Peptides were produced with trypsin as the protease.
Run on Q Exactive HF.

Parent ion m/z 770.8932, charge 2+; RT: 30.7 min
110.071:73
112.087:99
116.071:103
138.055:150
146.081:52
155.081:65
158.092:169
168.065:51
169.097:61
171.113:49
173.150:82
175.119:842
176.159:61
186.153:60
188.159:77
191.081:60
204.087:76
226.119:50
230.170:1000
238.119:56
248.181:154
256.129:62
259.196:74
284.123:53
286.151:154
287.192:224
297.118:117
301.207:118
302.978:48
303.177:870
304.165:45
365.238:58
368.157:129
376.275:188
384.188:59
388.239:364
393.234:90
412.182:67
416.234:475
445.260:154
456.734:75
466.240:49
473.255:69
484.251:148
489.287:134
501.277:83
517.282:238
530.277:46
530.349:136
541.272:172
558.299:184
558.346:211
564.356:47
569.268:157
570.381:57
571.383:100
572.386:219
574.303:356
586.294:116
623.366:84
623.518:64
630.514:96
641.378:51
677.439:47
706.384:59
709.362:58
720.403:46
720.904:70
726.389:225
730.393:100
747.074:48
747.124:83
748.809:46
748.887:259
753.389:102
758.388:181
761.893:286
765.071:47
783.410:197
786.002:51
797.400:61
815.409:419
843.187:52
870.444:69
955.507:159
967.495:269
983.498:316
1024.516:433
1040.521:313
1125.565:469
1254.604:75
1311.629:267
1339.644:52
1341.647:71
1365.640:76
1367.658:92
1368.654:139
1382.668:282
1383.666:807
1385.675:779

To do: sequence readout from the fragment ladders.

Precursor m/z = 770.8932, charge = 2+, neutral mass = 1539.772 Da.

y series, C-terminal end first, starting from the mass of water plus a proton (19.018):
y1 175.119: +156.101 = R
y(n) 303.177: +128.058 = perhaps Q, or A + G (order unknown)
y(n) 501.277: +198.100 = perhaps P + T (order unknown)
y(n) 558.299: +57.022 = G
y(n) 726.389: +168.090 = perhaps A + P (order unknown)
y(n) 783.410: +57.021 = G
y(n) 870.444: +87.034 = S
y(n) 967.495: +97.051 = P
y(n) 1024.516: +57.021 = G
y(n) 1125.565: +101.049 = T
y(n) 1254.604: +129.039 = E
MH+ - last y ion: 286.18 = G with the terminal +229.16

The b series goes from the N-terminus, and its starting value is a proton (1.007):
b1 287.192: +286.185 = G with the terminal +229.16
b2 416.234: +129.042 = E
b3 517.282: +101.048 = T
b4 574.303: +57.021 = G
b6 758.388: +184.085 = perhaps P + S (order unknown)
b7 815.409: +57.021 = G
b9 983.498: +168.089 = perhaps A + P (order unknown)
b10 1040.521: +57.023 = G

That gives (+229.16)-GETGPSG[168.089 Da]G[198.100 Da][128.058 Da]R; these steps do not settle the rest.

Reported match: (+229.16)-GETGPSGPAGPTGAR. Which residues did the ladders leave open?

- PA: calculated 168.090, observed 168.089
- PT: calculated 198.100, observed 198.100
- GA: calculated 128.059, observed 128.058
Peptide mass: 1539.784 Da (calculated).

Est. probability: 0.99
Peaks accounted for: 112.09 = imm. R-NH3, 155.08 = internal GP, 158.09 = y1-NH3, 169.10 = internal PA, 175.12 = y1, 226.12 = internal GPA, 230.17 = cleaved tag, 238.12 = internal TGP-H2O, 256.13 = internal TGP, 259.20 = a1, 286.15 = y3-NH3, 287.19 = b1, 303.18 = y3, 388.24 = a2, 416.23 = b2, 484.25 = y11(2+), 489.29 = a3, 501.28 = y5, 517.28 = b3, 541.27 = y6-NH3, 558.30 = y6, 574.30 = b4, 709.36 = y8-NH3, 726.39 = y8, 730.39 = a6, 758.39 = b6, 761.89 = parent-H2O(2+), 783.41 = y9, 797.40 = b7-H2O, 815.41 = b7, 870.44 = y10, 955.51 = a9, 967.50 = y11, 983.50 = b9, 1024.52 = y12, 1040.52 = b10, 1125.57 = y13, 1254.60 = y14